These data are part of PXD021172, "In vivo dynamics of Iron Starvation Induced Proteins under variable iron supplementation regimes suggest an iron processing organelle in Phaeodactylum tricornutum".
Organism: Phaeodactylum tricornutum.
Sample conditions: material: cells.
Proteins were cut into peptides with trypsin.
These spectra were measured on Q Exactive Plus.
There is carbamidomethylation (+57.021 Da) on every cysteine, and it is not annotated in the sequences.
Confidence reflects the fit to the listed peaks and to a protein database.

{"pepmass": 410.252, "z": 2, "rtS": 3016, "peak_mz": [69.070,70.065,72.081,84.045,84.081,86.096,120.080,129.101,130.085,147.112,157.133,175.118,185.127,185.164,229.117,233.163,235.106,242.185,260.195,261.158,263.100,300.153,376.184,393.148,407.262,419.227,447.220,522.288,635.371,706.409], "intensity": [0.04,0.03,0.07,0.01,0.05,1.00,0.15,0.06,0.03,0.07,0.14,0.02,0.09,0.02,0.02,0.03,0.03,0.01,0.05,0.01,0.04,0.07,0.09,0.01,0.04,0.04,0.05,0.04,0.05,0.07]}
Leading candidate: IAIDFIK
Est. probability: 70%
Other contenders: IAIDFLK [30%]
These differ only by I and L, which have the same mass.
Fragment matches under the best match: 147.112 (y1); 260.195 (y2); 407.262 (y3); 522.288 (y4); 635.371 (y5); 706.409 (y6); 185.127 (b2); 129.101 (y1-H2O); 130.085 (y1-NH3); 242.185 (y2-H2O); 157.133 (a2); 229.117 (ID internal); 233.163 (FI-CO internal); 235.106 (DF-CO internal); 261.158 (FI internal); 263.100 (DF internal); 300.153 (AID internal); 376.184 (IDF internal); 447.220 (AIDF internal); 84.081 (immonium K-NH3); 86.096 (immonium L/I); 120.080 (immonium F)